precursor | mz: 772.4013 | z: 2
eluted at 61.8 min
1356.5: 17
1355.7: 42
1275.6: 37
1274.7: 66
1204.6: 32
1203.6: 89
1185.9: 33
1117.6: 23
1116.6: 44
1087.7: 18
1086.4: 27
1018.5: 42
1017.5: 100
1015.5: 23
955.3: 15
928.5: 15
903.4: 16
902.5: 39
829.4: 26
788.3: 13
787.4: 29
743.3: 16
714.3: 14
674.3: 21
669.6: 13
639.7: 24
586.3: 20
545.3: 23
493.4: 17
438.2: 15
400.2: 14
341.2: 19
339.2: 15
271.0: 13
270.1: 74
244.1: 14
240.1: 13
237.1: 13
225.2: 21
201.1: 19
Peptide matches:
* GLVASVDDLERAEVA | confident, 99%
Modified residues: none
Elemental formula: C65H110N18O25
Monoisotopic mass: 1542.7890 Da
Precursor error: -0.6 ppm
Explained intensity: 66%
Measured neutral mass: 1542.788 Da
Peptide ends: one end was not made by the enzyme
Residues the ladder does not order: G1-V3, R11-E13, V14-A15
Labelled peaks: [(270.1, "b3+"), (341.2, "b4+"), (400.2, "a5+"), (545.3, "y5+"), (674.3, "y6+"), (787.4, "y7+"), (788.3, "y7+ iso1"), (902.5, "y8+"), (903.4, "y8+ iso1"), (1017.5, "y9+"), (1018.5, "y9+ iso1"), (1116.6, "y10+"), (1117.6, "y10+ iso1"), (1203.6, "y11+"), (1204.6, "y11+ iso1"), (1274.7, "y12+"), (1275.6, "y12+ iso1"), (1355.7, "b13+"), (1356.5, "b13+ iso1")]

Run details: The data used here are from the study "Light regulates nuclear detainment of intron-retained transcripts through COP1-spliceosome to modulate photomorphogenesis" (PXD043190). The sample under study is from Arabidopsis thaliana. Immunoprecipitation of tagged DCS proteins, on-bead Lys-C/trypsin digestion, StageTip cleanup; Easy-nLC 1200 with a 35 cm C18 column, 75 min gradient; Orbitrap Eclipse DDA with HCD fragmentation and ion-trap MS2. Sample details: genotype: DCS5 overexpression (YFP tag); treatment: immunoprecipitation bait DCS5 (YFP tag). Digest: trypsin. Tandem mass spectra were obtained by HCD. Fragments were measured at unit resolution, so match them within 0.5 m/z.